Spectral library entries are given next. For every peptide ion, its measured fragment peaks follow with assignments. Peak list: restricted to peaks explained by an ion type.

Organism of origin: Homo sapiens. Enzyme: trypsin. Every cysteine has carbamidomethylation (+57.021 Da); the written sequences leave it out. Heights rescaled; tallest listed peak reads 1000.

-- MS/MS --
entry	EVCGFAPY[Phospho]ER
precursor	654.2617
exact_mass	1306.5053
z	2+
365.127: 164 <internal CGF>, 371.136: 113 <b3-H2O>, 389.147: 92 <b3>, 428.158: 145 <b4-H2O>, 436.168: 44 <internal CGFA>,
446.167: 32 <b4>, 470.130: 14 <internal PY[Phospho]E>, 531.199: 25 <y8-H2O 2+>, 540.204: 347 <y8 2+>, 547.192: 31 <y3>,
565.246: 108 <a5>, 575.229: 173 <b5-H2O>, 593.239: 90 <b5>, 627.224: 20 <y4-NH3>, 644.245: 1000 <y4>,
646.261: 103 <b6-H2O>, 664.278: 77 <b6>, 698.257: 15 <y5-NH3>, 715.282: 958 <y5>, 862.351: 253 <y6>,
919.375: 548 <y7>, 1062.380: 70 <y8-NH3>, 1079.401: 189 <y8>
Match probability: 99%